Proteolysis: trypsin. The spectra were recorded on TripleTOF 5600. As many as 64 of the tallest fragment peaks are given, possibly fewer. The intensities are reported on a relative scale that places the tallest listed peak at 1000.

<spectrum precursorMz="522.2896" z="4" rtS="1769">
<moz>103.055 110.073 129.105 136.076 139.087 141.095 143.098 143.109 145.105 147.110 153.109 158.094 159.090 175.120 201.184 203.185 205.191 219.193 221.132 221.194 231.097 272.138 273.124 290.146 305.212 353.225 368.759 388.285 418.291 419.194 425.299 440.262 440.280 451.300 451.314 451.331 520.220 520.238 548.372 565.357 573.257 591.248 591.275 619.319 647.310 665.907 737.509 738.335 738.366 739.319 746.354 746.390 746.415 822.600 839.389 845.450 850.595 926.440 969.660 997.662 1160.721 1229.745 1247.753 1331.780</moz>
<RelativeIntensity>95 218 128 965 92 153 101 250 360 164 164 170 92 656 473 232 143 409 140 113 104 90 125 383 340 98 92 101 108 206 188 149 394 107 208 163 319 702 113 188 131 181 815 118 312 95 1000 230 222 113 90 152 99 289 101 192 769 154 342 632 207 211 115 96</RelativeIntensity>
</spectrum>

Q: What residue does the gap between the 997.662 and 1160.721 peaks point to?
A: The gap is 163.059, which matches tyrosine (Y), residue mass 163.063.

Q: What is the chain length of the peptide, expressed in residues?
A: The peptide is 12 residues long.

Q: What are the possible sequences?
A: [iTRAQ8plex]-K[iTRAQ8plex]LFYSTFATEDR [confident, 99%]

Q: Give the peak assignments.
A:
m/z 136.076: immonium Y
m/z 158.094: y1-NH3
m/z 175.120: y1
m/z 231.097: int(TE)
m/z 272.138: y2-H2O
m/z 273.124: y2-NH3
m/z 290.146: y2
m/z 305.212: intact tag
m/z 419.194: y3
m/z 520.238: y4
m/z 573.257: y5-H2O
m/z 591.275: y5
m/z 665.907: b6-H2O++
m/z 737.509: b1
m/z 738.335: y6
m/z 822.600: a2
m/z 839.389: y7
m/z 850.595: b2
m/z 926.440: y8
m/z 969.660: a3
m/z 997.662: b3
m/z 1160.721: b4
m/z 1229.745: b5-H2O
m/z 1247.753: b5
m/z 1331.780: b6-NH3

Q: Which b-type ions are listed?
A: b1, b2, b3, b4 and b5.

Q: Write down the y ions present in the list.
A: y1, y2, y3, y4, y5, y6, y7 and y8.

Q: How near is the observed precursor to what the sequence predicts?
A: The calculated m/z is 522.2912, so the error is -3.0 ppm.

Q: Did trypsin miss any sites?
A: Missed sites: 1, after K1.